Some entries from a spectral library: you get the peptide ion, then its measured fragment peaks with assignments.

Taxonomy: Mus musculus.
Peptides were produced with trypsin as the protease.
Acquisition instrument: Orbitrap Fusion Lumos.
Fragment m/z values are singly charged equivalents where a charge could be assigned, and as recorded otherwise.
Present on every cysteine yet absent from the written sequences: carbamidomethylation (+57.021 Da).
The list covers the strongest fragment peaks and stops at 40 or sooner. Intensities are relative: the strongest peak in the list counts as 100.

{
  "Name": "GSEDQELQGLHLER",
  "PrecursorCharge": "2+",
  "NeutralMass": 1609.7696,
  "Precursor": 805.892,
  "ms2": [[175.119, 4, "y1"], [304.161, 4, "y2"], [373.137, 1, "internal EDQ"], [389.129, 2, "b4"], [417.245, 6, "y3"], [517.190, 1, "b5"], [554.304, 12, "y4"], [646.230, 3, "b6"], [667.391, 2, "y5"], [724.410, 21, "y6"], [759.318, 2, "b7"], [777.883, 2], [788.386, 1], [835.445, 2, "y7-17"], [852.466, 22, "y7"], [887.379, 2, "b8"], [965.551, 22, "y8"], [1057.484, 2, "b10"], [1094.592, 14, "y9"], [1194.541, 4, "b11"], [1205.632, 6, "y10-17"], [1222.656, 9, "y10"], [1307.630, 3, "b12"], [1337.690, 7, "y11"], [1436.669, 2, "b13"], [1466.730, 3, "y12"], [1592.757, 18], [1610.777, 100, "precursor"]]
}
Reliability: high, 99%

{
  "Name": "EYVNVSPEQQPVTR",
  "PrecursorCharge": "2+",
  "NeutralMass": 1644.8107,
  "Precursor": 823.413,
  "ms2": [[148.051, 3], [148.068, 7], [148.076, 5], [214.118, 9, "internal VN"], [228.134, 6], [242.150, 3], [265.118, 2, "a2"], [293.114, 12, "b2"], [343.161, 2], [392.181, 2, "b3"], [472.288, 10, "y4"], [506.225, 8, "b4"], [560.277, 11], [580.043, 6], [587.281, 3, "b5-18"], [600.347, 2, "y5"], [605.294, 7, "b5"], [659.346, 6], [692.325, 3, "b6"], [728.402, 2, "y6"], [747.323, 2], [786.888, 2], [942.469, 2], [954.499, 67, "y8"], [972.509, 5], [977.500, 3], [1007.490, 6], [1041.530, 100, "y9"], [1047.480, 2], [1072.994, 2], [1094.522, 17], [1136.543, 3], [1140.600, 10, "y10"], [1254.645, 25, "y11"], [1273.609, 3], [1284.596, 5], [1386.639, 2], [1417.665, 8], [1584.772, 12], [1627.788, 9]]
}
Reliability: high, 99%

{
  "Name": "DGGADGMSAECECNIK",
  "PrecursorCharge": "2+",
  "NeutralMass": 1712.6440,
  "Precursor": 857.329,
  "ms2": [[147.112, 4, "y1"], [148.048, 2], [148.055, 4], [148.065, 5], [148.074, 2], [173.055, 2, "b2"], [185.055, 1], [230.076, 16, "b3"], [244.092, 3, "internal GAD"], [260.196, 1, "y2"], [301.114, 8, "b4"], [339.128, 3], [370.134, 4], [374.238, 4, "y3"], [380.118, 1], [398.129, 4, "b5-18"], [416.140, 8, "b5"], [454.156, 3], [455.152, 4, "b6-18"], [473.161, 3, "b6"], [510.194, 3], [528.204, 5], [534.270, 7, "y4"], [586.192, 5, "b7-18"], [604.204, 6, "b7"], [663.311, 6, "y5"], [673.223, 2, "b8-18"], [691.230, 2, "b8"], [823.341, 23, "y6"], [848.825, 1], [934.365, 1, "y7-18"], [952.383, 27, "y7"], [964.348, 1], [1023.420, 35, "y8"], [1092.441, 6, "y9-18"], [1110.452, 100, "y9"], [1241.491, 14, "y10"], [1298.511, 36, "y11"], [1413.538, 25, "y12"], [1608.718, 4]]
}
Reliability: high, 99%

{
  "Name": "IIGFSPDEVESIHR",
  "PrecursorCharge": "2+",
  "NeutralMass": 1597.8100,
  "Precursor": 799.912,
  "ms2": [[120.081, 3, "imm F"], [136.076, 25], [175.120, 2, "y1"], [182.081, 15], [183.149, 2], [193.096, 5], [199.180, 19, "a2"], [226.118, 2], [227.175, 8, "b2"], [231.005, 3], [239.102, 17], [284.196, 9, "b3"], [293.112, 6], [350.134, 5], [353.216, 4], [374.205, 2], [403.270, 8], [418.288, 3], [512.292, 4, "y4"], [518.298, 5, "b5"], [541.267, 20, "y9^2"], [705.322, 2], [726.832, 9], [741.344, 3], [742.005, 2], [762.369, 2], [791.401, 3, "precursor-17^2"], [869.449, 3, "y7"], [963.459, 3], [1027.988, 3], [1056.986, 3], [1081.524, 100, "y9"], [1168.556, 67, "y10"], [1372.643, 92, "y12"], [1434.649, 6], [1485.730, 15, "y13"], [1533.715, 28], [1551.726, 39], [1733.868, 5], [1761.858, 39]]
}
Reliability: high, 99%